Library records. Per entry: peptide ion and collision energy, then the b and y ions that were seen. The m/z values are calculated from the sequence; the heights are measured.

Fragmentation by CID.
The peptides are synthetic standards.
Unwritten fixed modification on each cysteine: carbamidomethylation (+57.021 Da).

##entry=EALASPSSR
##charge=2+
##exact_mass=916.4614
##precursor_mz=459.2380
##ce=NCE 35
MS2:
175.119	1 "y1"
201.087	7 "b2"
223.622	1 "y4++"
262.151	1 "y2"
267.138	1 "y5++"
302.656	1 "y6++"
314.171	9 "b3"
349.183	2 "y3"
359.198	10 "y7++"
385.208	11 "b4"
394.717	1 "y8++"
446.236	100 "y4"
472.240	5 "b5"
533.268	88 "y5"
569.293	1 "b6"
604.305	32 "y6"
656.325	1 "b7"
717.389	10 "y7"
743.357	1 "b8"
788.426	1 "y8"
END

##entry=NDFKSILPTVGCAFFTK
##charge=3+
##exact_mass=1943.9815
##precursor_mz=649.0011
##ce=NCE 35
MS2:
198.118	1 "y3++"
230.077	6 "b2"
248.160	3 "y2"
253.124	1 "b4++"
296.640	1 "b5++"
353.182	1 "b6++"
377.146	6 "b3"
387.186	5 "y6++"
395.229	21 "y3"
409.724	8 "b7++"
415.697	3 "y7++"
458.250	4 "b8++"
465.231	10 "y8++"
505.241	4 "b4"
508.774	12 "b9++"
542.297	14 "y4"
558.308	26 "b10++"
564.281	100 "y10++"
586.819	12 "b11++"
613.334	10 "y5"
620.823	11 "y11++"
666.834	1 "b12++"
677.365	1 "y12++"
702.353	6 "b13++"
705.357	15 "b6"
773.365	18 "y6"
775.887	25 "b14++"
818.441	90 "b7"
830.387	83 "y7"
849.421	32 "b15++"
858.463	17 "y15++"
899.945	26 "b16++"
915.977	2 "y16++"
929.455	9 "y8"
1016.541	6 "b9"
1030.503	4 "y9"
1115.609	1 "b10"
1127.555	3 "y10"
1172.631	1 "b11"
1240.639	1 "y11"
1403.699	1 "b13"
1440.755	1 "y13"
END

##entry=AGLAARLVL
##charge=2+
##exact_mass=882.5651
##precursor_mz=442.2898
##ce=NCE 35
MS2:
129.066	1 "b2"
132.102	7 "y1"
231.170	5 "y2"
242.150	9 "b3"
270.666	1 "b6++"
286.200	1 "y5++"
313.187	11 "b4"
321.719	1 "y6++"
327.208	6 "b7++"
344.254	1 "y3"
376.742	100 "b8++"
378.261	11 "y7++"
384.224	4 "b5"
406.771	1 "y8++"
500.355	6 "y4"
540.325	5 "b6"
571.393	23 "y5"
642.430	22 "y6"
653.409	19 "b7"
752.478	52 "b8"
755.514	1 "y7"
812.535	1 "y8"
END

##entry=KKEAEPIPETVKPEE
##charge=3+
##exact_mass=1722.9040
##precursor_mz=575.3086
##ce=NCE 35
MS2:
229.142	1 "b4++"
257.197	1 "b2"
277.103	1 "y2"
301.163	1 "y5++"
342.190	1 "b6++"
351.687	1 "y6++"
374.156	1 "y3"
386.240	1 "b3"
398.732	21 "b7++"
416.208	1 "y7++"
447.258	1 "b8++"
457.277	1 "b4"
464.735	100 "y8++"
502.251	1 "y4"
511.779	3 "b9++"
521.277	1 "y9++"
562.303	1 "b10++"
586.320	2 "b5"
601.319	1 "y5"
611.838	1 "b11++"
634.324	1 "y11++"
675.885	1 "b12++"
683.372	1 "b6"
702.367	6 "y6"
734.364	1 "y13++"
788.933	1 "b14++"
796.456	43 "b7"
798.412	3 "y14++"
831.409	2 "y7"
893.509	1 "b8"
928.462	19 "y8"
1022.552	1 "b9"
1041.546	1 "y9"
1123.599	1 "b10"
1138.599	1 "y10"
1222.668	1 "b11"
END

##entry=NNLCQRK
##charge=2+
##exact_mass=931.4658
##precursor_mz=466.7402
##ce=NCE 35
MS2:
147.113	4 "y1"
229.093	48 "b2"
296.155	4 "y4++"
303.214	12 "y2"
342.177	36 "b3"
352.697	30 "y5++"
393.687	14 "b6++"
409.719	67 "y6++"
431.272	29 "y3"
502.208	4 "b4"
591.303	100 "y4"
630.266	2 "b5"
704.387	69 "y5"
786.368	17 "b6"
818.430	2 "y6"
END

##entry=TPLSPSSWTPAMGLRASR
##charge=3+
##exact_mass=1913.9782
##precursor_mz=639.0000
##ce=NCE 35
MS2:
199.108	1 "b2"
245.148	1 "y4++"
262.151	1 "y2"
312.192	4 "b3"
330.201	1 "y6++"
333.188	1 "y3"
395.721	1 "y7++"
399.224	9 "b4"
431.240	1 "y8++"
479.766	2 "y9++"
489.289	1 "y4"
496.277	1 "b5"
530.290	5 "y10++"
583.309	1 "b6"
602.373	2 "y5"
623.330	5 "y11++"
659.395	1 "y6"
666.846	5 "y12++"
670.341	1 "b7"
710.362	4 "y13++"
758.888	100 "y14++"
790.435	1 "y7"
802.404	48 "y15++"
827.424	1 "b16++"
856.420	2 "b8"
858.946	26 "y16++"
861.472	1 "y8"
870.941	1 "b17++"
907.473	1 "y17++"
957.468	1 "b9"
958.525	1 "y9"
1054.520	1 "b10"
1059.573	1 "y10"
1125.557	1 "b11"
1245.652	1 "y11"
1332.684	1 "y12"
END

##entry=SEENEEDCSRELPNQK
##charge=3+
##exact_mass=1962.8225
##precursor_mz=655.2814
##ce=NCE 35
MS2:
195.111	1 "y3++"
217.082	7 "b2"
243.637	1 "y4++"
275.171	1 "y2"
300.179	1 "y5++"
346.124	2 "b3"
389.214	1 "y3"
442.751	1 "y7++"
460.167	1 "b4"
486.267	15 "y4"
566.282	8 "y9++"
589.210	4 "b5"
599.351	2 "y5"
618.725	1 "b10++"
623.796	14 "y10++"
683.247	2 "b11++"
688.317	29 "y11++"
718.253	1 "b6"
728.394	2 "y6"
739.789	4 "b12++"
752.838	16 "y12++"
809.860	41 "y13++"
833.280	1 "b7"
845.336	1 "b14++"
874.381	100 "y14++"
909.366	1 "b15++"
938.903	1 "y15++"
971.527	1 "y8"
993.310	1 "b8"
1080.342	1 "b9"
1131.557	1 "y9"
1236.443	1 "b10"
1246.584	1 "y10"
1365.486	1 "b11"
1478.570	1 "b12"
END

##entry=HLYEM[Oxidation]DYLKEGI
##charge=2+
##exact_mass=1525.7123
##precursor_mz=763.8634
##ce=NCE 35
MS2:
251.150	24 "b2"
318.166	4 "y3"
414.214	7 "b3"
446.261	25 "y4"
484.695	1 "b7++"
541.237	3 "b8++"
543.256	7 "b4"
557.260	1 "y9++"
559.345	11 "y5"
605.284	6 "b9++"
638.792	3 "y10++"
669.805	78 "b10++"
690.292	7 "b5"
695.334	4 "y11++"
698.316	39 "b11++"
722.408	38 "y6"
805.319	32 "b6"
837.435	5 "y7"
968.382	23 "b7"
984.471	10 "y8"
1081.466	100 "b8"
1113.513	13 "y9"
1209.561	20 "b9"
1276.577	65 "y10"
1338.604	1 "b10"
1389.661	7 "y11"
END

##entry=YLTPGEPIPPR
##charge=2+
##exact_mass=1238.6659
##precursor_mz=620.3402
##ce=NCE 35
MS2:
175.119	1 "y1"
272.172	3 "y2"
277.155	24 "b2"
290.184	2 "y5++"
354.706	1 "y6++"
369.224	29 "y3"
378.202	41 "b3"
383.216	1 "y7++"
431.743	35 "y8++"
475.255	2 "b4"
482.267	62 "y9++"
482.309	62 "y4"
532.277	3 "b5"
538.809	1 "y10++"
579.361	29 "y5"
661.319	11 "b6"
708.404	3 "y6"
758.372	1 "b7"
765.425	7 "y7"
862.478	100 "y8"
871.456	23 "b8"
963.526	36 "y9"
968.509	2 "b9"
1065.562	1 "b10"
1076.610	1 "y10"
END

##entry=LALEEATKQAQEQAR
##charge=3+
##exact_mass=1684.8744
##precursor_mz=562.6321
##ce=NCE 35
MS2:
175.119	2 "y1"
185.128	8 "b2"
246.156	2 "y2"
252.132	1 "y4++"
298.213	5 "b3"
316.162	3 "y5++"
351.680	1 "y6++"
374.215	7 "y3"
415.709	3 "y7++"
427.255	6 "b4"
479.757	10 "y8++"
492.772	16 "b9++"
503.257	15 "y4"
528.290	12 "b10++"
530.281	22 "y9++"
556.298	87 "b5"
565.799	1 "y10++"
592.320	11 "b11++"
627.335	6 "b6"
630.321	43 "y11++"
631.316	20 "y5"
656.841	5 "b12++"
694.842	57 "y12++"
702.353	11 "y6"
728.383	10 "b7"
751.384	100 "y13++"
756.389	4 "b14++"
786.902	15 "y14++"
830.411	6 "y7"
856.477	7 "b8"
958.506	1 "y8"
984.536	3 "b9"
1055.573	2 "b10"
1183.632	1 "b11"
END

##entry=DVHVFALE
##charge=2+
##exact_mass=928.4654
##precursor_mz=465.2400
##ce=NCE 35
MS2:
148.060	23 "y1"
215.103	1 "b2"
226.119	1 "b4++"
261.145	12 "y2"
332.182	4 "y3"
335.171	1 "b6++"
352.162	2 "b3"
358.192	1 "y6++"
391.713	14 "b7++"
407.727	1 "y7++"
451.230	4 "b4"
479.250	1 "y4"
578.318	2 "y5"
598.298	6 "b5"
669.336	21 "b6"
715.377	2 "y6"
782.420	100 "b7"
814.446	1 "y7"
END

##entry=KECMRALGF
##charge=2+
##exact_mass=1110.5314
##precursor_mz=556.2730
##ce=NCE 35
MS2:
166.086	5 "y1"
223.108	11 "y2"
258.145	4 "b2"
282.169	1 "y5++"
336.192	2 "y3"
388.681	5 "b6++"
407.229	2 "y4"
418.175	2 "b3"
427.704	3 "y7++"
445.223	52 "b7++"
473.733	40 "b8++"
492.225	1 "y8++"
563.330	10 "y5"
694.370	18 "y6"
705.317	9 "b5"
776.354	7 "b6"
854.401	86 "y7"
889.438	7 "b7"
946.460	5 "b8"
983.444	100 "y8"
END

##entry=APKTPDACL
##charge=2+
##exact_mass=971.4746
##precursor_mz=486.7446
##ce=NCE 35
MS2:
169.097	1 "b2"
248.150	1 "b5++"
292.133	5 "y2"
297.192	2 "b3"
305.663	1 "b6++"
341.182	1 "b7++"
363.170	2 "y3"
398.240	5 "b4"
402.700	1 "y7++"
421.197	19 "b8++"
451.226	23 "y8++"
478.197	100 "y4"
495.293	1 "b5"
575.249	4 "y5"
610.320	2 "b6"
676.297	4 "y6"
681.357	7 "b7"
804.392	5 "y7"
841.387	7 "b8"
901.445	1 "y8"
END

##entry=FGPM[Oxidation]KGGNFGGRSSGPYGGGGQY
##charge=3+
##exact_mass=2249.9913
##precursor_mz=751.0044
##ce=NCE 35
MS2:
302.150	1 "b3"
310.140	3 "y2"
367.161	1 "y3"
403.187	1 "b8++"
424.183	1 "y4"
449.185	2 "b4"
481.204	3 "y5"
505.232	1 "b10++"
533.742	1 "b11++"
538.226	12 "y6"
577.280	1 "b5"
593.268	1 "y12++"
611.793	5 "b12++"
621.779	1 "y13++"
634.302	1 "b6"
650.289	1 "y14++"
655.309	7 "b13++"
691.323	100 "b7"
698.825	17 "b14++"
701.289	1 "y7"
723.823	7 "y15++"
727.336	11 "b15++"
775.862	3 "b16++"
780.845	1 "y16++"
798.342	5 "y8"
805.366	1 "b8"
809.356	1 "y17++"
855.363	8 "y9"
857.394	92 "b17++"
885.904	33 "b18++"
901.914	1 "y19++"
914.415	32 "b19++"
942.926	39 "b20++"
952.435	2 "b9"
971.437	33 "b21++"
975.432	1 "y20++"
1009.456	1 "b10"
1023.958	3 "y21++"
1029.427	2 "y11"
1035.466	70 "b22++"
1052.469	1 "y22++"
1066.477	1 "b11"
1185.528	1 "y12"
1242.550	1 "y13"
1299.571	1 "y14"
1309.611	1 "b13"
1446.640	1 "y15"
1453.664	1 "b15"
1550.717	1 "b16"
END